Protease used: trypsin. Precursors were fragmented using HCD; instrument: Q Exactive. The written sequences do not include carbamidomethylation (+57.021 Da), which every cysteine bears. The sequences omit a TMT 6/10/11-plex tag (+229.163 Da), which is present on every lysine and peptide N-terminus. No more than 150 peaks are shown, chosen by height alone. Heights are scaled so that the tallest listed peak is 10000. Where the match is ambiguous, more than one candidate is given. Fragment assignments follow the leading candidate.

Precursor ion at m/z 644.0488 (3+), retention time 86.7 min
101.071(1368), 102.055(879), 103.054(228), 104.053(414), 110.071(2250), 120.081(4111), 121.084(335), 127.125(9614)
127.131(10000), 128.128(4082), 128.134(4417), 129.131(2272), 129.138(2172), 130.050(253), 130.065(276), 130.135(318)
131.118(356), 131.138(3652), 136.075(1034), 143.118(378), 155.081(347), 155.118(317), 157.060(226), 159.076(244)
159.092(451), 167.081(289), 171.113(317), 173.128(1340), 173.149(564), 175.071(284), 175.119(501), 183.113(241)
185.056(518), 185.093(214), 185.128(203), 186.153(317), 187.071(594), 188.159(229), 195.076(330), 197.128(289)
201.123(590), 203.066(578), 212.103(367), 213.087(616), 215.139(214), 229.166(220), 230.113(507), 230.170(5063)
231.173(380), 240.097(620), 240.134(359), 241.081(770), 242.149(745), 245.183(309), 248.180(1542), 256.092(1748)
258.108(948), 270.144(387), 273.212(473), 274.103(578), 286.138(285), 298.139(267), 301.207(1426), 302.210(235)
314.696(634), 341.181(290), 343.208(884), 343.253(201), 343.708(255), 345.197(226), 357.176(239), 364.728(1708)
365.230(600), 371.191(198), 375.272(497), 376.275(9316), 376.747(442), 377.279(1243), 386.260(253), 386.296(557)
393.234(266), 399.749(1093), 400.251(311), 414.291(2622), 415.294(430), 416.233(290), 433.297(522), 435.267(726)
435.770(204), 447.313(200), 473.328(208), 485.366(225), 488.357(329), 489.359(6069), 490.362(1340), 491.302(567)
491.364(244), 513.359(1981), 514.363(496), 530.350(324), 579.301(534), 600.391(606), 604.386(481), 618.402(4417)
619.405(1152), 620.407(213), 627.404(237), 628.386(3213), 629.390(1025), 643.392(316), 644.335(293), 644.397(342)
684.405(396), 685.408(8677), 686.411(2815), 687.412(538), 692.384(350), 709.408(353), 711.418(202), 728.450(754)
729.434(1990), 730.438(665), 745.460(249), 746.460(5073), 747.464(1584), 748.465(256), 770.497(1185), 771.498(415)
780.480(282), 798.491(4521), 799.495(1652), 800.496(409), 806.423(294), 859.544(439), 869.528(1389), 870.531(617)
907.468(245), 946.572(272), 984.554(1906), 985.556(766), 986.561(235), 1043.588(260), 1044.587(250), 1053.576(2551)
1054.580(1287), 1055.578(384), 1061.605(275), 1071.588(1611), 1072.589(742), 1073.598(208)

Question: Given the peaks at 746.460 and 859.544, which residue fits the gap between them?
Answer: Here the gap is 113.084, a match for leucine or isoleucine (L/I) with its residue mass of 113.084.

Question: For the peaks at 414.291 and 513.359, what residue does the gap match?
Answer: Delta = 99.068; match: valine (V) (residue mass 99.068).

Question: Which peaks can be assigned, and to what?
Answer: 376.275: y1 +K, 489.359: y2 +L, 245.183: y2++, 618.402: y3 +E, 746.460: y4 +Q, 859.544: y5 +I, 946.572: y6 +S, 1061.605: y7 +D, 301.207: b1 +A, 414.291: b2 +I, 513.359: b3 +V, 628.386: b4 +D, 685.408: b5 +G, 798.491: b6 +L, 869.528: b7 +A, 984.554: b8 +D, 1071.588: b9 +S, 600.391: y3-H2O, 728.450: y4-H2O, 729.434: y4-NH3, 364.728: y4-H2O++, 1043.588: y7-H2O, 780.480: b6-H2O, 1053.576: b9-H2O, 273.212: a1, 386.296: a2, 485.366: a3, 770.497: a6, 143.118: internal GL-CO, 159.076: internal AD-CO, 171.113: internal GL, 173.128: internal SI-CO, 175.071: internal DS-CO, 183.113: internal SI-H2O, 185.056: internal DS-H2O, 185.128: internal LA, 187.071: internal AD, 201.123: internal SI, 203.066: internal DS, 230.113: internal QE-CO, 240.097: internal QE-H2O, 242.149: internal IQ, 256.092: internal ADS-H2O, 258.108: internal QE, 274.103: internal ADS, 286.138: internal DGL, 357.176: internal DGLA, 371.191: internal IQE, 101.071: immonium Q, 102.055: immonium E, 230.170: intact tag, 127.125: tag reporter, 127.131: tag reporter, 128.128: tag reporter, 128.134: tag reporter, 129.131: tag reporter, 129.138: tag reporter, 130.135: tag reporter, 131.138: tag reporter, 231.173: intact tag iso1, 302.210: b1 iso1, 365.230: y4-H2O++ iso1, 377.279: y1 iso1, 415.294: b2 iso1, 490.362: y2 iso1, 491.364: y2 iso2, 514.363: b3 iso1, 619.405: y3 iso1, 620.407: y3 iso2, 629.390: b4 iso1, 686.411: b5 iso1, 687.412: b5 iso2, 730.438: y4-NH3 iso1, 747.464: y4 iso1, 748.465: y4 iso2, 771.498: a6 iso1, 799.495: b6 iso1, 800.496: b6 iso2, 870.531: b7 iso1, 985.556: b8 iso1, 986.561: b8 iso2, 1044.587: y7-H2O iso1, 1054.580: b9-H2O iso1, 1055.578: b9-H2O iso2, 1072.589: b9 iso1, 1073.598: b9 iso2

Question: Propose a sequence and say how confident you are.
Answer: AIVDGLADSIQELK
Conf.: 99%

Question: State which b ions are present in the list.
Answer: b1, b2, b3, b4, b5, b6, b7, b8 and b9.